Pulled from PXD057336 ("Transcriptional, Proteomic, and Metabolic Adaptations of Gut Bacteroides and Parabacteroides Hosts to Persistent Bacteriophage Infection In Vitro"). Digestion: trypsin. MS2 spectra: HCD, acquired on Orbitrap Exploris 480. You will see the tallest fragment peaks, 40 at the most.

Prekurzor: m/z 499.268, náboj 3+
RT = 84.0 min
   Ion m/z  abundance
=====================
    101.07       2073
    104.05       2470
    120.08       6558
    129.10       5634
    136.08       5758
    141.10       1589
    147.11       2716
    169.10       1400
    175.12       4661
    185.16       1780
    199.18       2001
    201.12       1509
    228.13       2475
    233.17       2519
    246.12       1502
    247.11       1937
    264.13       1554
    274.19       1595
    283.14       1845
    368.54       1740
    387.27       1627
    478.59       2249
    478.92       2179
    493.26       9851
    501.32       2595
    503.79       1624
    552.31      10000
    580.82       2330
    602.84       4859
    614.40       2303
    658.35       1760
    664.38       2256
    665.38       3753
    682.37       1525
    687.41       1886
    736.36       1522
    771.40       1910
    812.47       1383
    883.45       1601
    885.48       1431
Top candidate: QYTPALADLNIVR with a sodium ion in place of a proton (+21.982 Da) (unlocalised)
Confidence: 0.90
Neutral mass: 1494.782 Da
Peak assignments: y_10^2 (552.31); precursor-H2O^3 (493.26); imm(Y) (136.08); y_11^2 (602.84); y_1 (175.12); y_4 (501.32); int(LN) (228.13); y_5 (614.40); a_1 (101.07); y_10^3 (368.54); y_3 (387.27); y_9^2 (503.79); y_2 (274.19); int(PA-CO) (141.10); a_2 (264.13); int(PA) (169.10)